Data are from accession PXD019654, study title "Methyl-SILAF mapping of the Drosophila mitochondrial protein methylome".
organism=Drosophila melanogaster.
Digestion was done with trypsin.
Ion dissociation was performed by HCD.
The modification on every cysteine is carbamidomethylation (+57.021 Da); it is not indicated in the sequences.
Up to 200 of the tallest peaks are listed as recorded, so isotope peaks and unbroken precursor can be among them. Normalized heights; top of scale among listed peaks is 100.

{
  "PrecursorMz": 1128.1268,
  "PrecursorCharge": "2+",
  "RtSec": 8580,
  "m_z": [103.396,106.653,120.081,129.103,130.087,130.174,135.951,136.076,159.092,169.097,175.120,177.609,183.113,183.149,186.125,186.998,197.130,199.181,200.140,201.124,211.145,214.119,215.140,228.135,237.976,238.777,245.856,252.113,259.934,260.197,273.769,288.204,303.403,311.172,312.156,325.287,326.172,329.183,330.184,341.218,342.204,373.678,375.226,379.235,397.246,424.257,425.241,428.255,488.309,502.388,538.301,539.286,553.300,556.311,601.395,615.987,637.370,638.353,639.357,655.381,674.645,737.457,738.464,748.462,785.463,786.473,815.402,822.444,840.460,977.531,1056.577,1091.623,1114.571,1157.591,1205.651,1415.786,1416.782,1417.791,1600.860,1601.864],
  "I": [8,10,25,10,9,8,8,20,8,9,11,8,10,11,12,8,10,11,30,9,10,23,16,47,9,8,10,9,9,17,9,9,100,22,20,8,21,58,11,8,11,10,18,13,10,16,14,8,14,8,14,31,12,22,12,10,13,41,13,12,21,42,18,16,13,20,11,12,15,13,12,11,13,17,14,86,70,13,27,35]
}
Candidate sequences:
* QVTLNVGQPLDLNDFILDLK - 99%
Chemical formula: C102H167N25O32
Theoretical neutral mass: 2254.2209 Da
Error: +8.0 ppm
Backbone bonds with an ion: 12 of 19
Precursor neutral mass: 2254.239 Da
Peak identities: 120.081 (imm F), 129.103 (y1-H2O), 130.087 (y1-NH3), 183.113 (internal VT-H2O), 183.149 (internal PL-CO), 186.125 (internal NV-CO), 197.130 (internal TL-H2O), 200.140 (a2), 201.124 (internal VT), 211.145 (internal PL), 214.119 (internal NV), 215.140 (internal TL), 228.135 (b2), 260.197 (y2), 311.172 (b3-H2O), 312.156 (b3-NH3), 326.172 (internal PLD), 329.183 (b3), 330.184 (b3 M+1), 342.204 (internal LDL), 375.226 (y3), 424.257 (b4-H2O), 425.241 (b4-NH3), 428.255 (internal VTLN), 488.309 (y4), 538.301 (b5-H2O), 539.286 (b5-NH3), 553.300 (internal PLDLN), 556.311 (b5), 601.395 (y5), 637.370 (b6-H2O), 638.353 (b6-NH3), 639.357 (b6-NH3 M+1), 655.381 (b6), 748.462 (y6), 822.444 (b8-H2O), 840.460 (b8), 977.531 (y8), 1205.651 (y10), 1415.786 (y12), 1416.782 (y12 M+1), 1417.791 (y12 M+2), 1600.860 (y14), 1601.864 (y14 M+1)